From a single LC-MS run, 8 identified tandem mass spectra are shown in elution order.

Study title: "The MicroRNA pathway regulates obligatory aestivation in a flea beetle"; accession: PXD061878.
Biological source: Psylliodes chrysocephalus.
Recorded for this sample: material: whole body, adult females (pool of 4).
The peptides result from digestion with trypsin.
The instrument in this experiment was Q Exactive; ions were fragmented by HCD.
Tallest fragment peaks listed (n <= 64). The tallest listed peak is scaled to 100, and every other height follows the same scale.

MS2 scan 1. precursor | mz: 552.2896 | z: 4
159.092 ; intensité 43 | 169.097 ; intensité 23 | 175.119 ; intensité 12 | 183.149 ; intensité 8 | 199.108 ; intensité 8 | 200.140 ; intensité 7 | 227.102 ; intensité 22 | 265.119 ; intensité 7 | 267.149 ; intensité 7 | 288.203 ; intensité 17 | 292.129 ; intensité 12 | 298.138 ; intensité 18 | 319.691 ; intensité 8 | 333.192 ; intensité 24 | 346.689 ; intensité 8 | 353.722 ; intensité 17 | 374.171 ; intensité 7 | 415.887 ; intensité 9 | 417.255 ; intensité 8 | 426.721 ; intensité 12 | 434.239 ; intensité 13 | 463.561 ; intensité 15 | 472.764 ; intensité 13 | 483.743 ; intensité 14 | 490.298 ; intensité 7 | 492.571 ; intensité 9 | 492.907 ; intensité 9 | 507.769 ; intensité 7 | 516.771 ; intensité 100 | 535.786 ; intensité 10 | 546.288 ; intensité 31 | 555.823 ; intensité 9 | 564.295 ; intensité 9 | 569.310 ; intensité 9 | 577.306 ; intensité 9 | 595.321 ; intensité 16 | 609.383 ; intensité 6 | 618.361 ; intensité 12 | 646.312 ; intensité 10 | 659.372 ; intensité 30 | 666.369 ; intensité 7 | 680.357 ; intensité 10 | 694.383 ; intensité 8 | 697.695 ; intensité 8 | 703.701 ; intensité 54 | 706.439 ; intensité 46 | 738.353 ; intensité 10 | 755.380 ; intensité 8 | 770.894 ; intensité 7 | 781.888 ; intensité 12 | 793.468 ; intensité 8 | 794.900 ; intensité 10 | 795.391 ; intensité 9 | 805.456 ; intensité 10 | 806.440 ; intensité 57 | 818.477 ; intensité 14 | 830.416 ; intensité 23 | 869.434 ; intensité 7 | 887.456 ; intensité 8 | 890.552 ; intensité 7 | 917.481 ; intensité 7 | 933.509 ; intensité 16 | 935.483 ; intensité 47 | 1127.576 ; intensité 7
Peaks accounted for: y2 +WK = 333.192, y3 +T = 434.239, y5 +AL = 618.361, y7 +SL = 818.477, y8 +D = 933.509, y9(2+) +H = 535.786, y10 +G = 1127.576, y10(2+) = 564.295, y14(2+) = 770.894, y19(3+) = 703.701, b6 = 666.369, b8(2+) +AD = 426.721, b9(2+) +N = 483.743, b13(3+) = 463.561, b14(2+) +S = 738.353, b14(3+) = 492.571, b15(2+) +L = 794.900, b16(2+) +A = 830.416, imm. W = 159.092, b14(3+) 13C = 492.907
Interpretation: PPRFPAADNIGHDSLALTWK (very high)
Elemental formula: C101H152N28O28
Mass error: -1.7 ppm
Share of listed intensity explained: 31%

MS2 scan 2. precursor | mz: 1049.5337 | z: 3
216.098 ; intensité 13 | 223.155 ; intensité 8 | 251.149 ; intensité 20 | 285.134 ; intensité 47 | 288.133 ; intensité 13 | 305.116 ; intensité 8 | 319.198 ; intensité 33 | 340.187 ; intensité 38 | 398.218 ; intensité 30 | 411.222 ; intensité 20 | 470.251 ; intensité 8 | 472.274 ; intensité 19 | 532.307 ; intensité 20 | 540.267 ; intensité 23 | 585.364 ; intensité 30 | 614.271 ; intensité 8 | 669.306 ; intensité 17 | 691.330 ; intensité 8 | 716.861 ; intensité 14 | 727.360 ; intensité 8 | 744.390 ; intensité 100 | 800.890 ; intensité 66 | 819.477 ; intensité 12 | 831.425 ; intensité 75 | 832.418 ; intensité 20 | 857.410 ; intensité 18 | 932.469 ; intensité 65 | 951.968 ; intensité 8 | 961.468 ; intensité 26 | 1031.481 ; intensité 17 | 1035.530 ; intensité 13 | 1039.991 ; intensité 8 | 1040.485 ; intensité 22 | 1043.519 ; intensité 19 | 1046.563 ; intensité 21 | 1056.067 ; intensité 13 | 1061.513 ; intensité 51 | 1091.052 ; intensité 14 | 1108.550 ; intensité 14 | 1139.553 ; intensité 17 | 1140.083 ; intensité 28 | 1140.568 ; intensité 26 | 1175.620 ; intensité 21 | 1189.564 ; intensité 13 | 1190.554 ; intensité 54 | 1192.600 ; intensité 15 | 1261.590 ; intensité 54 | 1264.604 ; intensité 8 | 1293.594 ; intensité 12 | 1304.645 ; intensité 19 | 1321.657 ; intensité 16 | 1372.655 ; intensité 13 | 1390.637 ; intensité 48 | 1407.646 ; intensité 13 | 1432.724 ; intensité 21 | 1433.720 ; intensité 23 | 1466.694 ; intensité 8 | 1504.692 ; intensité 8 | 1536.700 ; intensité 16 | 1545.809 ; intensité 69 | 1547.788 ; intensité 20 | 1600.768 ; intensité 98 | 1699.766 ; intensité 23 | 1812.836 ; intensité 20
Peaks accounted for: y3 +TAK = 319.198, y5 +NV = 532.307, y7 +PD = 744.390, y8 +S = 831.425, y9 +T = 932.469, y10 +E = 1061.513, y11 +E = 1190.554, y12 +A = 1261.590, y13 +E = 1390.637, y15 +PI = 1600.768, y15(2+) = 800.890, b4 = 472.274, b5 +I = 585.364, b7 +SF = 819.477, b10 +NIE = 1175.620, b12 +EQ = 1432.724, b12(2+) = 716.861, b13 +L = 1545.809, y7-NH3 = 727.360, b21-H2O(2+) = 1192.600, prec-NH3(3+) = 1043.519, internal-PIE = 340.187, internal-PIEA = 411.222, internal-PIEAE = 540.267, internal-PIEAEE = 669.306, b12 13C = 1433.720
Interpretation: TKEIISFNIEEQLPIEAEETSPDNVTAK with an M+1 precursor (very high)
Elemental formula: C137H221N33O51
Share of listed intensity explained: 62%

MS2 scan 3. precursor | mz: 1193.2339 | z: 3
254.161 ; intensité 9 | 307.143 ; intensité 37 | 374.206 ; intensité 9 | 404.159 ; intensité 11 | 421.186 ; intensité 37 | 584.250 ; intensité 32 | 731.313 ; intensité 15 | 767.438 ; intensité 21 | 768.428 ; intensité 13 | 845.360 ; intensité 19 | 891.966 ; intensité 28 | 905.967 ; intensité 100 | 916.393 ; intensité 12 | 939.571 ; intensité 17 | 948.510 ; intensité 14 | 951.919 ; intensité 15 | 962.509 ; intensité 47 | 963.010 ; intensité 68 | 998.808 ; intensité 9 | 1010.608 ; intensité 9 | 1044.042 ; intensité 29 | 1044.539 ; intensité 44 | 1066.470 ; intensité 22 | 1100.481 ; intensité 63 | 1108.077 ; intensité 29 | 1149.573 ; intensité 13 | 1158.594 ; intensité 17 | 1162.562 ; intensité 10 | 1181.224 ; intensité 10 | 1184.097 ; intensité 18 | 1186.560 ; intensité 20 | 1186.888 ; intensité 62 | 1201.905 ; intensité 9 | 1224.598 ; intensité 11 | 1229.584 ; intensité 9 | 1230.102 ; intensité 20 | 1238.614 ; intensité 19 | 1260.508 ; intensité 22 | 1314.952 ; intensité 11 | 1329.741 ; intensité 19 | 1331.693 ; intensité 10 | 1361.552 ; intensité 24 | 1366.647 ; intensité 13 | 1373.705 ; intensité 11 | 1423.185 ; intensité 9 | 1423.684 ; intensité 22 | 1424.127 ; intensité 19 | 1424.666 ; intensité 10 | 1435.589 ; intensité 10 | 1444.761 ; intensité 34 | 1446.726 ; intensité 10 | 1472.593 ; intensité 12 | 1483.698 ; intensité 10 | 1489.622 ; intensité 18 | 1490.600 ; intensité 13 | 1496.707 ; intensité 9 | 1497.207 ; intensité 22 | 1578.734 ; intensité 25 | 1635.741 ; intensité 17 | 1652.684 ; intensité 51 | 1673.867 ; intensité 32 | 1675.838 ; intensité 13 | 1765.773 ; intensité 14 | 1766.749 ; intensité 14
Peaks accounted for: y2 +C(cam)K = 307.143, y3 +N = 421.186, y4 +Y = 584.250, y5 +F = 731.313, y6 +N = 845.360, y7 +A = 916.393, y9 +PS = 1100.481, y10 +C(cam) = 1260.508, y11 +T = 1361.552, y12 +Q = 1489.622, y13 +Y = 1652.684, y14 +I = 1765.773, y15(2+) +H = 951.919, y18(2+) +TGA = 1066.470, b2 +RP = 254.161, b9 = 939.571, b10 +A = 1010.608, b13 +GFD = 1329.741, b14 +D = 1444.761, b17 +TGA = 1673.867, b18(2+) +H = 905.967, b19(2+) +I = 962.509, b20(2+) +Y = 1044.042, b21(2+) +Q = 1108.077, b22(2+) +T = 1158.594, b23(2+) +C(cam) = 1238.614, b27(2+) = 1423.185, b28(2+) +F = 1496.707, y3-NH3 = 404.159, y12-NH3 = 1472.593, b22-H2O(2+) = 1149.573, b23-NH3(2+) = 1230.102, prec-H2O(3+) = 1186.560, prec-NH3(3+) = 1186.888, b19(2+) 13C = 963.010, b20(2+) 13C = 1044.539, b27(2+) 13C = 1423.684, b28(2+) 13C = 1497.207
Interpretation: RPFGVGLLVAGFDDTGAHIYQTC(cam)PSANFYNC(cam)K with an M+2 precursor (very high)
Elemental formula: C160H235N43O47S2
Share of listed intensity explained: 75%

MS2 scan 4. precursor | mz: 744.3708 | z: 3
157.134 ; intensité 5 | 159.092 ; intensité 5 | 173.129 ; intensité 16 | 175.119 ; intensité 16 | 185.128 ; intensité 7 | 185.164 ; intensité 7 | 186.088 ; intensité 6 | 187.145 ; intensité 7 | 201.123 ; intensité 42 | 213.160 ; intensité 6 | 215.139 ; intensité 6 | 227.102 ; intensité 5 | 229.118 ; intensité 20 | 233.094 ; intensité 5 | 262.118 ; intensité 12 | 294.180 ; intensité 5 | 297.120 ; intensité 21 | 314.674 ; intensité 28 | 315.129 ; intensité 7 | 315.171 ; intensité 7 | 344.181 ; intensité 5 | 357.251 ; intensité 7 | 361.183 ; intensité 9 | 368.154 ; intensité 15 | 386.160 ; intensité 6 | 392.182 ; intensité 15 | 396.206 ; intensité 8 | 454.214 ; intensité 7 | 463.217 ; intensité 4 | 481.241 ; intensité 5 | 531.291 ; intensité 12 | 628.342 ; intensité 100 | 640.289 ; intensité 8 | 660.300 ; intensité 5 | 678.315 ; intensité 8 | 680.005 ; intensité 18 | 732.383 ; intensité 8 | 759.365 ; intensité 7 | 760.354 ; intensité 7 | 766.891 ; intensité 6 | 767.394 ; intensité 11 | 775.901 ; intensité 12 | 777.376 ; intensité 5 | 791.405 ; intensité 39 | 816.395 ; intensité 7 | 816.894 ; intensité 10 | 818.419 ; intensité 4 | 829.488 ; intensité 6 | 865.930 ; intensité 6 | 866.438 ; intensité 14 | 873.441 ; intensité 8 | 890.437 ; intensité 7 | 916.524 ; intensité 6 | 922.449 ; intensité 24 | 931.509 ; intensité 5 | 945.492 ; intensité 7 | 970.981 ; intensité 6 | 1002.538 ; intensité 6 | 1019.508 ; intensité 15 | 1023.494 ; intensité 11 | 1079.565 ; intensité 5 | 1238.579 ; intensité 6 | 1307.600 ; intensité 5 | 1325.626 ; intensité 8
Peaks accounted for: y2 +FK = 294.180, y3 +C(cam) = 454.214, y4 +W = 640.289, y6 +HI = 890.437, y12(2+) = 816.395, y13(2+) +V = 865.930, b3 +EGQ = 315.129, b4 +A = 386.160, b3-H2O = 297.120, b4-H2O = 368.154, b5-H2O = 481.241, imm. W = 159.092, y12(2+) 13C = 816.894, y13(2+) 13C = 866.438
Interpretation: EGQALVALDQQWHIWC(cam)FK with an M+2 precursor (high)
Elemental formula: C103H149N27O27S
Share of listed intensity explained: 17%

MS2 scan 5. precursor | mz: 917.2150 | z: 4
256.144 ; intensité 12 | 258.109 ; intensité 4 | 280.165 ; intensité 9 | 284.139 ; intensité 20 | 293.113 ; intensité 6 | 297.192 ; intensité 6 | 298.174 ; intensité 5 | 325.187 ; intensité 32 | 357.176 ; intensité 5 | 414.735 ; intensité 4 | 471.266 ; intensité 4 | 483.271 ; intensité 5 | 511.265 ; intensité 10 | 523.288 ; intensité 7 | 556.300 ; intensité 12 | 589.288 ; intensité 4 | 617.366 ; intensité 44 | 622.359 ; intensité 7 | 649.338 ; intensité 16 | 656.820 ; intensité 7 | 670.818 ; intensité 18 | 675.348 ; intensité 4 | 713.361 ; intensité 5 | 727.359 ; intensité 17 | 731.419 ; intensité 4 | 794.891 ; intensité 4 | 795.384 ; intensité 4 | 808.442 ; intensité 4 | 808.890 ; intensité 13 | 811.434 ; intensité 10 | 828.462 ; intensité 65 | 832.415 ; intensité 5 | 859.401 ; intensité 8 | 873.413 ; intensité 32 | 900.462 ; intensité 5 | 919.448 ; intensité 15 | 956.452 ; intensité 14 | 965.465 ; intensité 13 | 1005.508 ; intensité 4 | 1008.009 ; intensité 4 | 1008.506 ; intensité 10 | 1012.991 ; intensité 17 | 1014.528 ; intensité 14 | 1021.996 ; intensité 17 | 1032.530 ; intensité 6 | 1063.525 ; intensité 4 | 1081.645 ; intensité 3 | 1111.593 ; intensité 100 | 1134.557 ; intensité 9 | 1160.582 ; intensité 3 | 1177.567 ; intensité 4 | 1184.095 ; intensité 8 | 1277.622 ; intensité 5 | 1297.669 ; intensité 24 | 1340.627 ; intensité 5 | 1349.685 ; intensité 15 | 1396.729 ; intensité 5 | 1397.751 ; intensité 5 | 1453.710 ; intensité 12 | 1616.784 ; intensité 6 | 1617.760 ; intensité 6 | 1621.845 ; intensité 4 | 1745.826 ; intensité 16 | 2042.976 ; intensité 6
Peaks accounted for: y5 = 617.366, y6 +N = 731.419, y7 +P = 828.462, y7(2+) = 414.735, y8 +W = 1014.528, y9 +P = 1111.593, y9(2+) = 556.300, y10 +W = 1297.669, y10(2+) = 649.338, y11 +V = 1396.729, y13 +PQ = 1621.845, y13(2+) = 811.434, b7 = 900.462, b8 +Y = 1063.525, b9 +N = 1177.567, b9(2+) = 589.288, b10 +Y = 1340.627, b10(2+) = 670.818, b11 +I = 1453.710, b11(2+) = 727.359, b12 +Y = 1616.784, b12(2+) = 808.890, b13 +E = 1745.826, b13(2+) = 873.413, b15(2+) +PS = 965.465, b16 +L = 2042.976, b16(2+) = 1021.996, b18(2+) +PQ = 1134.557, b19(2+) +V = 1184.095, b15-H2O(2+) = 956.452, b16-H2O(2+) = 1012.991, internal-WP-CO = 256.144, internal-PSL-H2O = 280.165, internal-WP = 284.139, internal-YE = 293.113, internal-PSL = 298.174, internal-PQV = 325.187, internal-PQVW = 511.265, internal-PSLPQ = 523.288, internal-PSLPQV = 622.359
Interpretation: KYIETHQYNYIYEPSLPQVWPWPNPPYIK with an M+2 precursor (very high)
Elemental formula: C179H247N39O45
Share of listed intensity explained: 82%

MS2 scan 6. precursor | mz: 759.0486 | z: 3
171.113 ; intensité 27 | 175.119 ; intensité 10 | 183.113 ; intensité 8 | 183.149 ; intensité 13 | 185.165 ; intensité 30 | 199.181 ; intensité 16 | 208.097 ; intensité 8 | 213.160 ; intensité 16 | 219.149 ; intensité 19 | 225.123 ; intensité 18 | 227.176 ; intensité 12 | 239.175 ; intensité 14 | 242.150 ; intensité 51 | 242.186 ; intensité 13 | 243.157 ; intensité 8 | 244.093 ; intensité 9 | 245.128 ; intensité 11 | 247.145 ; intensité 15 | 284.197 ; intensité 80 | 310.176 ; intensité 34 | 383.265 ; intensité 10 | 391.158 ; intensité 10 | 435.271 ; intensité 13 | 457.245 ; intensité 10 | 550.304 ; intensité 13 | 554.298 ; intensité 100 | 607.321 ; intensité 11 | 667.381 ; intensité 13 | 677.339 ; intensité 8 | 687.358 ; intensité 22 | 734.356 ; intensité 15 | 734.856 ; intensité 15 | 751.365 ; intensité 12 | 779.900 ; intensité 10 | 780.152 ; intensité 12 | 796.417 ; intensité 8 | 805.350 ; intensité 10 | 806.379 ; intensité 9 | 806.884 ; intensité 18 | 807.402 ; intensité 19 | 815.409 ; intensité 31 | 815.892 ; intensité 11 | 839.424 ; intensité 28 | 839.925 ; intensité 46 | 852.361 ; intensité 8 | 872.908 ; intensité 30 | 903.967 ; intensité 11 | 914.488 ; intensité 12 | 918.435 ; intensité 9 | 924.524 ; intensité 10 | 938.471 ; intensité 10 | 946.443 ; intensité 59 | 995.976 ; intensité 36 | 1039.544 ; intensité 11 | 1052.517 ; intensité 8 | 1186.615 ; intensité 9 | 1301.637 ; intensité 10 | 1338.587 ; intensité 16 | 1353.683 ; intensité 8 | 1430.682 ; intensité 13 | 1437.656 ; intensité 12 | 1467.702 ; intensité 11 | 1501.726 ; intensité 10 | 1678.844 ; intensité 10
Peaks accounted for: y2 +YK = 310.176, y3 +F = 457.245, y4 +P = 554.298, y5 +I = 667.381, y6 +E = 796.417, y7 +K = 924.524, y8 +D = 1039.544, y9 +F = 1186.615, y10 +D = 1301.637, y11 +E = 1430.682, y12 +A = 1501.726, y12(2+) = 751.365, y14(2+) +DQ = 872.908, y15(2+) +F = 946.443, y16(2+) +V = 995.976, y17(2+) +I = 1052.517, b2 +GL = 171.113, b3 +I = 284.197, b4 +V = 383.265, y13-NH3(2+) = 806.884, internal-IV-CO = 185.165, internal-LI-CO = 199.181, internal-IV = 213.160, internal-VF-CO = 219.149, internal-LI = 227.176, internal-DQ = 244.093, internal-PF = 245.128, internal-VF = 247.145
Interpretation: GLIVFDQAEDFDKEIPFYK with an M+1 precursor (very high)
Elemental formula: C108H156N22O32
Share of listed intensity explained: 55%

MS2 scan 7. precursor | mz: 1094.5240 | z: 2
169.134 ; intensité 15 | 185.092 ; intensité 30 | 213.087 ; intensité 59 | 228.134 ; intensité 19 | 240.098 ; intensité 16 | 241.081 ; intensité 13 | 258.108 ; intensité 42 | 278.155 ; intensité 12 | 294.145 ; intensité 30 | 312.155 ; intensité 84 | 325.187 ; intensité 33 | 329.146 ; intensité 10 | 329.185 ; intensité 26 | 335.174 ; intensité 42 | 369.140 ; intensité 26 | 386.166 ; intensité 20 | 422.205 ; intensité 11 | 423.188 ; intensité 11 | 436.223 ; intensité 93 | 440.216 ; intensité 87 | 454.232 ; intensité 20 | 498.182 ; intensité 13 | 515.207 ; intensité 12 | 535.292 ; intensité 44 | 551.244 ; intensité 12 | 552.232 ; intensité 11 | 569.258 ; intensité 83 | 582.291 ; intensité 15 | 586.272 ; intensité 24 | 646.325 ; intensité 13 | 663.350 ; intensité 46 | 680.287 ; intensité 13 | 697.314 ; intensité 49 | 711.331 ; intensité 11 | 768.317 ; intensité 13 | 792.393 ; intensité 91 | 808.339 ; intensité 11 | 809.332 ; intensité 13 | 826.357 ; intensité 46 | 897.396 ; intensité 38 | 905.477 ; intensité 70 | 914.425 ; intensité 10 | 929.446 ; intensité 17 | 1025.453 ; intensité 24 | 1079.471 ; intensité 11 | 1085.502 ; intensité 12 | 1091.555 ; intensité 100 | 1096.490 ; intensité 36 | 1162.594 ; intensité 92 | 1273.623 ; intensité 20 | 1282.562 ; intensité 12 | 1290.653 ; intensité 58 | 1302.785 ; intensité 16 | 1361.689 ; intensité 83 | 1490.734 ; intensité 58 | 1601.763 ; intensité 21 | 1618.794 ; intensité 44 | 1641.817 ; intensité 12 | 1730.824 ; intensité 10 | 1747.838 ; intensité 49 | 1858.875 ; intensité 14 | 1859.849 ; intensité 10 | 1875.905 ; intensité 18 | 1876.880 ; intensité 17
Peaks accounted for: y2 +MK = 278.155, y3 +G = 335.174, y4 +T = 436.223, y5 +V = 535.292, y6 +Q = 663.350, y7 +E = 792.393, y8 +I = 905.477, y9 +W = 1091.555, y10 +A = 1162.594, y11 +Q = 1290.653, y12 +A = 1361.689, y13 +E = 1490.734, y14 +Q = 1618.794, y15 +E = 1747.838, y16 +Q = 1875.905, b2 +DP = 213.087, b3 +V = 312.155, b4 +Q = 440.216, b5 +E = 569.258, b6 +Q = 697.314, b7 +E = 826.357, b8 +A = 897.396, b9 +Q = 1025.453, b10 +A = 1096.490, b11 +W = 1282.562, y6-NH3 = 646.325, y11-NH3 = 1273.623, y14-NH3 = 1601.763, y16-NH3 = 1858.875, y16-H2O(2+) = 929.446, b3-H2O = 294.145, b4-H2O = 422.205, b4-NH3 = 423.188, b5-H2O = 551.244, b5-NH3 = 552.232, b6-NH3 = 680.287, b7-NH3 = 809.332, b10-NH3 = 1079.471, a2 = 185.092, prec-NH3(2+) = 1085.502, internal-VQ = 228.134, internal-QE-H2O = 240.098, internal-QE = 258.108, internal-PVQ = 325.187, internal-QEA = 329.146, internal-QVT = 329.185, internal-QEQ = 386.166, internal-PVQE = 454.232, internal-QEQE = 515.207, internal-PVQEQ = 582.291, internal-PVQEQE = 711.331
Interpretation: DPVQEQEAQAWIEQVTGMK with an M+1 precursor (very high)
Elemental formula: C94H147N25O33S
Share of listed intensity explained: 91%

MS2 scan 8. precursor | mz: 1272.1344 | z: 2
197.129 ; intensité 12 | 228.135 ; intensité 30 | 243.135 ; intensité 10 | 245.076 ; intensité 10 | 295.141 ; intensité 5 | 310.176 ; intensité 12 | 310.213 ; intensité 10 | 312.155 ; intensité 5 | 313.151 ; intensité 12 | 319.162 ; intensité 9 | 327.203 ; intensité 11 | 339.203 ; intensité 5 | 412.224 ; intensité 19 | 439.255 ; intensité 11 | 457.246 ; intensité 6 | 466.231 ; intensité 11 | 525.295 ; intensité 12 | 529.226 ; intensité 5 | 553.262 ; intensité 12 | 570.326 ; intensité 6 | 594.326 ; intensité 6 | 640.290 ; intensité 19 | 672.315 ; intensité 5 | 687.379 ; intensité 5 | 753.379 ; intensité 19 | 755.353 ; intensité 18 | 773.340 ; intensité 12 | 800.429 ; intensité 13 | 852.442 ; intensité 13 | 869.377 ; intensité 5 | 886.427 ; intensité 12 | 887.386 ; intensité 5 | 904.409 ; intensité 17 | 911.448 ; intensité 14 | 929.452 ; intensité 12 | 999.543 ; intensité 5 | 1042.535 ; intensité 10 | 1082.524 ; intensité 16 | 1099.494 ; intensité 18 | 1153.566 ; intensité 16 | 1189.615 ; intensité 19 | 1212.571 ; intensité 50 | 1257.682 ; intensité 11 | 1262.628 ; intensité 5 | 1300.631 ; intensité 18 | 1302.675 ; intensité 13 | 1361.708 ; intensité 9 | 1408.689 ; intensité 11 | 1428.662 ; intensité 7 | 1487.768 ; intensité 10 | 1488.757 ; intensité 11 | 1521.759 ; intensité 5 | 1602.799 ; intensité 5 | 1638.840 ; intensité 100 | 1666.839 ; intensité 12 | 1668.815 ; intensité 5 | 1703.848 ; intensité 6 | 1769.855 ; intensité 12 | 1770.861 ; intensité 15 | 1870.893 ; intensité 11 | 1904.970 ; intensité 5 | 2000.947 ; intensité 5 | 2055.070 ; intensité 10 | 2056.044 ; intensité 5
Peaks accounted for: y3 +GDK = 319.162, y4 +F = 466.231, y5 +S = 553.262, y6 +S = 640.290, y7 +L = 753.379, y8 +V = 852.442, y10 +TE = 1082.524, y11 +A = 1153.566, y12 +F = 1300.631, y15 +PLQ = 1638.840, y16 +M = 1769.855, y17 +T = 1870.893, b2 +IN = 228.135, b3 +V = 327.203, b6 +SEE = 672.315, b8 +TM = 904.409, b3-NH3 = 310.176, b7-H2O = 755.353, b8-NH3 = 887.386, prec-H2O(2+) = 1262.628, internal-PLQ = 339.203, y16 13C = 1770.861
Interpretation: INVSEETMPLQFATEVLSSFGDK with an M+1 precursor (high)
Elemental formula: C112H176N26O39S
Share of listed intensity explained: 47%